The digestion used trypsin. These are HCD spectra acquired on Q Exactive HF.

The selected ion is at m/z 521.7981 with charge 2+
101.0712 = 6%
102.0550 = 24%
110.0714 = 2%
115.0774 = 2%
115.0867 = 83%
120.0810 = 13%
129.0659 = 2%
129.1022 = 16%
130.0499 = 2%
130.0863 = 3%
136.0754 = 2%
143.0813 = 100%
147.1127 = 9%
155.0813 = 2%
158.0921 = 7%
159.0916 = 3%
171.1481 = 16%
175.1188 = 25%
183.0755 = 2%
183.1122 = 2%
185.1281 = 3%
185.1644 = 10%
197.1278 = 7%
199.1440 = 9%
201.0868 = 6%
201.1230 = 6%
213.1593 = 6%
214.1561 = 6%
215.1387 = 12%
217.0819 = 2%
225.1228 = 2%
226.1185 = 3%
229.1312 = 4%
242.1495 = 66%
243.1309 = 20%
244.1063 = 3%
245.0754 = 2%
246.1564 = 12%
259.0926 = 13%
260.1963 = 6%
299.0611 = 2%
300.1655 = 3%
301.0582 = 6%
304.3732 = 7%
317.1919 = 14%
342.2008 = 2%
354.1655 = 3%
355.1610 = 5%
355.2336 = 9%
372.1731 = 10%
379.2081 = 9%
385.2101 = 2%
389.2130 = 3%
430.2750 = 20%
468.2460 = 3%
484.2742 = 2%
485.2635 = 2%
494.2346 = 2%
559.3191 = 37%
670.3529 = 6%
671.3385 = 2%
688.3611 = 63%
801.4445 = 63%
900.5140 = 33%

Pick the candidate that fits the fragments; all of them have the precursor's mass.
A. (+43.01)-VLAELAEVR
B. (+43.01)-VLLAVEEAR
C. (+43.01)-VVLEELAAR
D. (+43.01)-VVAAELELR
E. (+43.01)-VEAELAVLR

Candidate C, (+43.01)-VVLEELAAR.

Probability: 90%
Explained peaks:
mz,ion
175.1188,y1
246.1564,y2
317.1919,y3
430.2750,y4
559.3191,y5
688.3611,y6
801.4445,y7
900.5140,y8
143.0813,b1
242.1495,b2
355.2336,b3
484.2742,b4
158.0921,y1-NH3
229.1312,y2-NH3
300.1655,y3-NH3
670.3529,y6-H2O
671.3385,y6-NH3
115.0867,a1
214.1561,a2
185.1281,internal LA
185.1644,internal VL-CO
213.1593,internal VL
259.0926,internal EE
342.2008,internal VLE
354.1655,internal LEE-H2O
372.1731,internal LEE
385.2101,internal ELAA
485.2635,internal LEEL
102.0550,imm. E